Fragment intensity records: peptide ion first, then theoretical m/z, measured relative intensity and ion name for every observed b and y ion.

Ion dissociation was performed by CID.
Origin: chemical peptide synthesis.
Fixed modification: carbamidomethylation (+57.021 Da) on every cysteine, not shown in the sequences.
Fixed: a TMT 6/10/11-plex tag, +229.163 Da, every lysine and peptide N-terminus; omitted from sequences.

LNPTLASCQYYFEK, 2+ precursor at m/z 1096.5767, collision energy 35
343.254, 22 <b1>
376.276, 28 <y1>
457.297, 66 <b2>
505.318, 23 <y2>
554.350, 8 <b3>
633.805, 3 <y7++>
652.387, 37 <y3>
655.398, 26 <b4>
712.840, 1 <y9++>
768.482, 68 <b5>
769.382, 18 <y10++>
815.450, 55 <y4>
819.905, 2 <y11++>
839.519, 52 <b6>
868.432, 7 <y12++>
925.453, 7 <y13++>
926.551, 25 <b7>
978.513, 41 <y5>
1086.582, 5 <b8>
1106.572, 9 <y6>
1214.640, 23 <b9>
1266.603, 33 <y7>
1353.635, 100 <y8>
1377.703, 26 <b10>
1424.672, 86 <y9>
1537.756, 20 <y10>
1540.767, 22 <b11>
1638.803, 8 <y11>
1687.835, 15 <b12>
1735.856, 81 <y12>
1816.878, 25 <b13>
1849.899, 34 <y13>

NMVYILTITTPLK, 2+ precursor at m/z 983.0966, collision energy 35
344.213, 15 <b1>
376.276, 68 <y1>
475.254, 29 <b2>
489.360, 12 <y2>
501.823, 3 <y7++>
574.322, 53 <b3>
586.413, 97 <y3>
687.460, 32 <y4>
696.439, 6 <y10++>
737.385, 74 <b4>
745.973, 3 <y11++>
788.508, 88 <y5>
811.494, 24 <y12++>
850.469, 100 <b5>
901.592, 47 <y6>
963.553, 53 <b6>
1002.640, 56 <y7>
1064.601, 44 <b7>
1115.724, 74 <y8>
1177.685, 44 <b8>
1228.808, 29 <y9>
1278.733, 32 <b9>
1379.781, 3 <b10>
1391.871, 41 <y10>
1476.833, 3 <b11>
1490.940, 12 <y11>
1589.917, 18 <b12>
1621.980, 9 <y12>

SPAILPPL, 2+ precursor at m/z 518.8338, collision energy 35
229.155, 4 <y2>
326.207, 91 <y3>
439.292, 10 <y4>
598.376, 11 <b4>
711.460, 100 <b5>
808.513, 2 <b6>

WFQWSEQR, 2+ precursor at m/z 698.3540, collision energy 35
303.178, 70 <y2>
416.250, 27 <b1>
417.199, 4 <y6++>
432.220, 2 <y3>
519.252, 10 <y4>
563.318, 23 <b2>
691.377, 28 <b3>
705.331, 9 <y5>
833.390, 23 <y6>
877.456, 32 <b4>
964.488, 23 <b5>
980.458, 54 <y7>
1093.530, 100 <b6>
1221.589, 21 <b7>

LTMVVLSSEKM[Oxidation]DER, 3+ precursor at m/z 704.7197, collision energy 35
304.162, 44 <y2>
613.798, 11 <y8++>
674.411, 6 <b4>
773.479, 11 <b5>
885.452, 11 <y13++>
886.563, 11 <b6>
904.999, 100 <b12++>
969.520, 11 <b13++>

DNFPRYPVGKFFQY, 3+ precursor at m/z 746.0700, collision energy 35
310.140, 1 <y2>
345.197, 22 <b1>
430.235, 22 <b5++>
459.240, 11 <b2>
481.271, 1 <y5++>
511.766, 6 <b6++>
559.316, 1 <y7++>
560.293, 2 <b7++>
604.277, 1 <y4>
606.308, 22 <b3>
607.842, 9 <y8++>
609.827, 4 <b8++>
638.338, 2 <b9++>
689.374, 12 <y9++>
703.361, 3 <b4>
767.424, 2 <y10++>
815.951, 22 <y11++>
816.967, 10 <b10++>
859.462, 3 <b5>
889.485, 18 <y12++>
890.501, 9 <b11++>
946.506, 100 <y13++>
961.534, 4 <y5>
964.035, 7 <b12++>
1018.556, 20 <y6>
1022.526, 4 <b6>
1028.064, 1 <b13++>
1117.624, 2 <y7>
1214.677, 14 <y8>
1218.647, 2 <b8>
1377.740, 6 <y9>

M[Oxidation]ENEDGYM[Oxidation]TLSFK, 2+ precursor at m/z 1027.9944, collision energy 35
376.276, 17 <y1>
377.206, 12 <b1>
523.344, 29 <y2>
610.376, 25 <y3>
620.291, 4 <b3>
718.352, 4 <y10++>
723.460, 8 <y4>
749.334, 8 <b4>
775.374, 4 <y11++>
824.508, 12 <y5>
864.361, 100 <b5>
921.382, 8 <b6>
971.543, 12 <y6>
1084.445, 8 <b7>
1191.628, 96 <y8>
1231.481, 4 <b8>
1306.655, 12 <y9>
1435.698, 4 <y10>
1445.613, 8 <b10>
1532.645, 4 <b11>
1549.741, 8 <y11>
1678.783, 8 <y12>
1679.713, 8 <b12>

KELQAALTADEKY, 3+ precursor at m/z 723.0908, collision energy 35
358.739, 11 <b2++>
415.281, 10 <b3++>
478.250, 3 <y6++>
479.310, 39 <b4++>
514.829, 38 <b5++>
539.339, 15 <y2>
550.347, 100 <b6++>
587.428, 2 <b1>
606.889, 48 <b7++>
657.413, 28 <b8++>
668.382, 33 <y3>
669.859, 3 <y10++>
692.932, 12 <b9++>
716.471, 1 <b2>
750.445, 40 <b10++>
783.409, 29 <y4>
814.967, 15 <b11++>
829.555, 3 <b3>
854.446, 30 <y5>
955.493, 39 <y6>
957.613, 7 <b4>
1028.651, 4 <b5>
1068.578, 14 <y7>
1099.688, 5 <b6>
1139.615, 7 <y8>
1210.652, 5 <y9>
1212.772, 3 <b7>
1451.794, 1 <y11>

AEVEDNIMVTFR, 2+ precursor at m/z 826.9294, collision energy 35
301.207, 12 <b1>
322.187, 3 <y2>
423.235, 6 <y3>
430.250, 33 <b2>
522.303, 5 <y4>
529.318, 19 <b3>
653.344, 9 <y5>
658.361, 24 <b4>
676.829, 3 <y11++>
766.428, 6 <y6>
773.388, 96 <b5>
880.471, 100 <y7>
887.431, 33 <b6>
995.498, 23 <y8>
1000.515, 31 <b7>
1124.541, 25 <y9>
1131.555, 24 <b8>
1223.609, 29 <y10>
1230.624, 20 <b9>
1331.671, 6 <b10>
1352.651, 16 <y11>
1478.740, 6 <b11>

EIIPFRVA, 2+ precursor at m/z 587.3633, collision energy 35
189.123, 1 <y2>
345.224, 2 <y3>
359.213, 26 <b1>
472.297, 71 <b2>
492.293, 6 <y4>
493.305, 100 <b6++>
542.839, 18 <b7++>
682.434, 1 <b4>
702.430, 16 <y6>
815.514, 25 <y7>
829.502, 10 <b5>

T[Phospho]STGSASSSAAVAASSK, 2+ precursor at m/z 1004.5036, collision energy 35
376.276, 19 <y1>
411.184, 27 <b1>
463.308, 21 <y2>
498.216, 1 <b2>
550.340, 49 <y3>
599.264, 3 <b3>
621.377, 44 <y4>
633.349, 1 <y12++>
656.285, 6 <b4>
692.414, 100 <y5>
743.317, 2 <b5>
791.482, 45 <y6>
799.415, 3 <y16++>
814.355, 9 <b6>
862.520, 48 <y7>
901.387, 8 <b7>
933.557, 52 <y8>
988.419, 8 <b8>
1020.589, 27 <y9>
1075.451, 2 <b9>
1107.621, 28 <y10>
1146.488, 8 <b10>
1194.653, 47 <y11>
1217.525, 20 <b11>
1265.690, 21 <y12>
1316.593, 42 <b12>
1352.722, 20 <y13>
1387.630, 19 <b13>
1409.743, 34 <y14>
1458.667, 19 <b14>
1510.791, 21 <y15>
1545.699, 3 <b15>
1597.823, 64 <y16>
1632.732, 3 <b16>